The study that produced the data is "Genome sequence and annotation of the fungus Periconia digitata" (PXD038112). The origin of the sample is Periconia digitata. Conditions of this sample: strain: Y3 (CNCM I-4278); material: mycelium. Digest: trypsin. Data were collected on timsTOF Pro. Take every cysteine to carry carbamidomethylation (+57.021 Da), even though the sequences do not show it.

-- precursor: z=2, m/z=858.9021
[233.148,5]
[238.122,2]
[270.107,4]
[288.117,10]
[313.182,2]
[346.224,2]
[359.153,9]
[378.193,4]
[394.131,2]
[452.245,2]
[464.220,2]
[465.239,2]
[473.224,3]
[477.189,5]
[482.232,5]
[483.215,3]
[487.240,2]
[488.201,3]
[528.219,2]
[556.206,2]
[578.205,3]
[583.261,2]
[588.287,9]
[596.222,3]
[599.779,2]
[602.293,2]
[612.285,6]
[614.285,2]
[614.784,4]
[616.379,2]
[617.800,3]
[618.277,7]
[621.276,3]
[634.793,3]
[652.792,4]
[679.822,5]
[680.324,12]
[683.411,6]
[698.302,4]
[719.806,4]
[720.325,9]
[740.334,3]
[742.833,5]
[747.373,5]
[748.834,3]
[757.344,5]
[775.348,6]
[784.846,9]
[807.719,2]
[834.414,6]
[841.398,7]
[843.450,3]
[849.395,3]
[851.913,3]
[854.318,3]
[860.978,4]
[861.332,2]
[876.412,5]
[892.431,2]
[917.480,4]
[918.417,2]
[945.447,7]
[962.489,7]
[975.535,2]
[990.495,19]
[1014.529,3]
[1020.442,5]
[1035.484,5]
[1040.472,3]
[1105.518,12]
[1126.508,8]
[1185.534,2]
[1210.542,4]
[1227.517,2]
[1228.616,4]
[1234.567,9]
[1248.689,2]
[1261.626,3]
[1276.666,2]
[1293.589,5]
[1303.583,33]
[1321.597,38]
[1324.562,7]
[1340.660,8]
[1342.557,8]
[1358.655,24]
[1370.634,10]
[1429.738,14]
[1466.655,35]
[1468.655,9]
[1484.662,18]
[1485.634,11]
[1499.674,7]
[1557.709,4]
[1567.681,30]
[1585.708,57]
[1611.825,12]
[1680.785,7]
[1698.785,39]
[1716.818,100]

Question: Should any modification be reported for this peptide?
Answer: No modification to report.

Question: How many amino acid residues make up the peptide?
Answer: 16 residues long.

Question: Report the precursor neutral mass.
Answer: A neutral mass of 1715.790 Da follows from (m/z − 1.00728) × 2.

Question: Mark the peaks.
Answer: y2 (233.15), b3-H2O (270.11), b3 (288.12), b4 (359.15), y4-H2O (465.24), b10-NH3^2 (487.24), y5 (612.29), b13-NH3^2 (652.79), y12^2 (679.82), b7-NH3 (680.32), b14^2 (742.83), b15-NH3^2 (784.85), b8 (834.41), b10 (990.50), b11 (1105.52), b12 (1234.57), b13-H2O (1303.58), b13 (1321.60), y12-H2O (1340.66), y12 (1358.66), b14-H2O (1466.66), b14 (1484.66), a15 (1557.71), b15-H2O (1567.68), b15 (1585.71)

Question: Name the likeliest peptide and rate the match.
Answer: DTAAPLQHGVDESYTL
Confidence: confident

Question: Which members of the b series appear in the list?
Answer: b3, b4, b8, b10, b11, b12, b13, b14 and b15.

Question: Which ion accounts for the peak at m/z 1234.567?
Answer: m/z: 1234.567 | Ion: b12 | Description: the first 12 residues (DTAAPLQHGVDE), charge 1+

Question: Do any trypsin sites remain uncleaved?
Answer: Zero missed sites.